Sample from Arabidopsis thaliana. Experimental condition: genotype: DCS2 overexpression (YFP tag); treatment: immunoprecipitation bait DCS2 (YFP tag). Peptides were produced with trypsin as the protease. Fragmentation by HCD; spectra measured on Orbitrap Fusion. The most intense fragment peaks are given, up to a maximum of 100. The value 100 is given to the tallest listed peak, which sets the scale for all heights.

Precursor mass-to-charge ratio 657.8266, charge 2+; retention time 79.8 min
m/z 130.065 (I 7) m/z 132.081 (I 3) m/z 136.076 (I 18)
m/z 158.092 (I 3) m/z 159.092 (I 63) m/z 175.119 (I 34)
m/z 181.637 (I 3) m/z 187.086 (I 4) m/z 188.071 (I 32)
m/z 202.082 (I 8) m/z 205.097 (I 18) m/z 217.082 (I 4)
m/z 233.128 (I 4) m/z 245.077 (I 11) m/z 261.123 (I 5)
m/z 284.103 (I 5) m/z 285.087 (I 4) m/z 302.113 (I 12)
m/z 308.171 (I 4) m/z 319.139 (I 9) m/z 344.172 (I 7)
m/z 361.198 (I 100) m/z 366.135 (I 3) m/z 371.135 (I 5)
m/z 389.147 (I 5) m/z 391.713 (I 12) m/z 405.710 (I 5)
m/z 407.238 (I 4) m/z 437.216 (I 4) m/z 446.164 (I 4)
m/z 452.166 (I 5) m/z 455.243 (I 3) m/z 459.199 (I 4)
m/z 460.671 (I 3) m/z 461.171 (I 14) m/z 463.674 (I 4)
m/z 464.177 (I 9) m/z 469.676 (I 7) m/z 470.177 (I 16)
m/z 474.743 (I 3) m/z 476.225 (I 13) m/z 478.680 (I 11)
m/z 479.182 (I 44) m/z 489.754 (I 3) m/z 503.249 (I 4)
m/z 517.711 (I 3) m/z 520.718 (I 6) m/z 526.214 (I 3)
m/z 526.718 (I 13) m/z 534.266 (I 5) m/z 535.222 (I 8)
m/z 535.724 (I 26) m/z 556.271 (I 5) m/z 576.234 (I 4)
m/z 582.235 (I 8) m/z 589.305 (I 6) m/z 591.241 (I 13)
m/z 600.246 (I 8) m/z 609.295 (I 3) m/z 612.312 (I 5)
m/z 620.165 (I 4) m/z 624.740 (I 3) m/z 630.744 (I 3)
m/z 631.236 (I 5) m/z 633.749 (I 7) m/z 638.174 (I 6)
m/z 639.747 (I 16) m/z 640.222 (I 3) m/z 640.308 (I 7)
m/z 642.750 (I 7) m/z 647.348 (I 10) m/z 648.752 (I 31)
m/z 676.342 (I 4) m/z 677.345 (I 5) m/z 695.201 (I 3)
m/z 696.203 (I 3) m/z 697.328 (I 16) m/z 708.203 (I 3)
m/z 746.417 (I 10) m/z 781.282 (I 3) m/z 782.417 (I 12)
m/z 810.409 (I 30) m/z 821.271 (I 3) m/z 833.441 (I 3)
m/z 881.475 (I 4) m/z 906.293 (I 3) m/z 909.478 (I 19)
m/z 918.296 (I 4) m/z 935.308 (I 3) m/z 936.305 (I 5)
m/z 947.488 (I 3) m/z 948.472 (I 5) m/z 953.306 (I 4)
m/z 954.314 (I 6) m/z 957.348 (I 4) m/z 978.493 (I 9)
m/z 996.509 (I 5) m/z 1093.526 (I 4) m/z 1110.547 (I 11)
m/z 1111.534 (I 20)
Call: YPIEHGIVSNW - near certain
Modifications: none | Elemental formula: C62H87N15O17 | Bonds covered: 8 of 10 | Order taken from the database: Y1-P2, I3-E4
Fragment ions:
159.092  immonium W
810.409  b7
909.478  b8
136.076  immonium Y
205.097  y1
697.328  b6
302.113  y2-NH3
782.417  a7
1110.547  b10
647.348  internal PIEHGI
319.139  y2
978.493  b9-H2O
640.308  b5
389.147  y3-NH3
996.509  b9
261.123  b2
405.710  b7^2
612.312  a5
534.266  internal PIEHG
1093.526  b10-NH3
407.238  internal HGIV
308.171  internal HGI
187.086  y1-H2O
503.249  b4
233.128  a2
437.216  internal IEHG
455.243  b8^2
489.754  b9-H2O^2